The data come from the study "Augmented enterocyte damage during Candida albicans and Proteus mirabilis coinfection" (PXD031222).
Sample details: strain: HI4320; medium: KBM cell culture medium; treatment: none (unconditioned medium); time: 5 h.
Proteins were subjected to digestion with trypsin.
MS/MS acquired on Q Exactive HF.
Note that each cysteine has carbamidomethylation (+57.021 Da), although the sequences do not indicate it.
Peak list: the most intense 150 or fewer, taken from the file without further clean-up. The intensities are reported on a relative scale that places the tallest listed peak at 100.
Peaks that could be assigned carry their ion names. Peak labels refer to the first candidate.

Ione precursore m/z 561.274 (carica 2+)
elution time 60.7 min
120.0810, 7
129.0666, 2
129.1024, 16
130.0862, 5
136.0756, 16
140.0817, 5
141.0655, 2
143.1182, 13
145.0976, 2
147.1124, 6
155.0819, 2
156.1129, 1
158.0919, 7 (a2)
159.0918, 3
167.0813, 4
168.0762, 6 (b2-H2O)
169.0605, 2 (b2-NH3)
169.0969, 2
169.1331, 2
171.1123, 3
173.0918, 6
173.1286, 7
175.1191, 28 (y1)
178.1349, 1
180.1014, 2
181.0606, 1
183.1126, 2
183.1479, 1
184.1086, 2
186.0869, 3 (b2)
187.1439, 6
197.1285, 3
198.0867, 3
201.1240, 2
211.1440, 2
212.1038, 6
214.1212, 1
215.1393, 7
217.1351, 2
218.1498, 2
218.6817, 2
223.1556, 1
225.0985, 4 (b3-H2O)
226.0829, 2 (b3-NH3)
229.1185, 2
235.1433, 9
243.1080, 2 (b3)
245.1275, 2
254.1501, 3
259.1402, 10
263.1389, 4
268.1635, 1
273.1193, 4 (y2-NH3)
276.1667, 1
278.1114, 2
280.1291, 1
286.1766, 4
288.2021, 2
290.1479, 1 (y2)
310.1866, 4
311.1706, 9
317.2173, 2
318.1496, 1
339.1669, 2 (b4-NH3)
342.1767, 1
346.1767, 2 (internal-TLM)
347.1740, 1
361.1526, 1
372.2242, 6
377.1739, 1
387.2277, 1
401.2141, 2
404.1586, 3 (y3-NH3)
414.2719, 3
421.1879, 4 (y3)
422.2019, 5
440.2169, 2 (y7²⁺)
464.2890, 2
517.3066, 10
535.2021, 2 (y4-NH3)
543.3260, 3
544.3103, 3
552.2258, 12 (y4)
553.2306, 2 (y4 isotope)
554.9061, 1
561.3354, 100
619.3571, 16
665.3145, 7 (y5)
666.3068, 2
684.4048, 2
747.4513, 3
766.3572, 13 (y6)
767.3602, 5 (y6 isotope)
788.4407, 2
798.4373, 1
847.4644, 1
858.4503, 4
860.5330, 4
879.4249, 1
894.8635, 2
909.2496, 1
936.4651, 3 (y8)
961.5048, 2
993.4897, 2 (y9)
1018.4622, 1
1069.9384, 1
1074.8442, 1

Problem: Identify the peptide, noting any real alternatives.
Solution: {"QGGITLMMDR": 0.99}

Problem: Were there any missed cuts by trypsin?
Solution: None.

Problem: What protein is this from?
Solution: Ketol-acid reductoisomerase (NADP(+)) (ilvC, B4F1U6, Proteus mirabilis), residues 267 to 276.

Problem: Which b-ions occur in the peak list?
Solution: b2 and b3.

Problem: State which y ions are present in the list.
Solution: y1, y2, y3, y4, y5, y6, y7, y8 and y9.